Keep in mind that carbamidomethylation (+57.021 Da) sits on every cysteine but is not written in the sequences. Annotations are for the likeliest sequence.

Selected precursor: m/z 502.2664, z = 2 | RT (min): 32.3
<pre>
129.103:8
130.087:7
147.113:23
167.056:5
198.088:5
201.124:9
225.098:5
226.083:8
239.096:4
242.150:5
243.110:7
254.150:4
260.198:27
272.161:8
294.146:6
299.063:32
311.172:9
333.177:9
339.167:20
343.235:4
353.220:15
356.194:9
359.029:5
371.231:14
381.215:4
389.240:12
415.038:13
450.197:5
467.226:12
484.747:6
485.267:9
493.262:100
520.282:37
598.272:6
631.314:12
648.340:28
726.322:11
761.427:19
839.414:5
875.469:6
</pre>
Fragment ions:
129.103  y1-H2O
130.087  y1-NH3
147.113  y1
225.098  b2-H2O
226.083  b2-NH3
242.150  int(LQ)
243.110  b2
260.198  y2
339.167  b3-NH3
356.194  b3
371.231  y3-H2O
381.215  y6^2
389.240  y3
467.226  b4-NH3
493.262  prec-H2O^2
520.282  y4
598.272  b5-NH3
631.314  y5-NH3
648.340  y5
726.322  b6-H2O
761.427  y6
839.414  b7-H2O
875.469  y7
Sequence: QNLQMEIK
Confidence in the match: 99%
Modifications: none
Elemental formula: C42H74N12O14S
Intensity explained: 72%
Source protein: Centromere protein H (CENPH, Q9H3R5)
Residues: 200-207
Organism: Homo sapiens
Order not fixed by the main ion series: none

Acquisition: The sample originates from Homo sapiens. Enzyme used for proteolysis: trypsin. Fragmentation was carried out by HCD.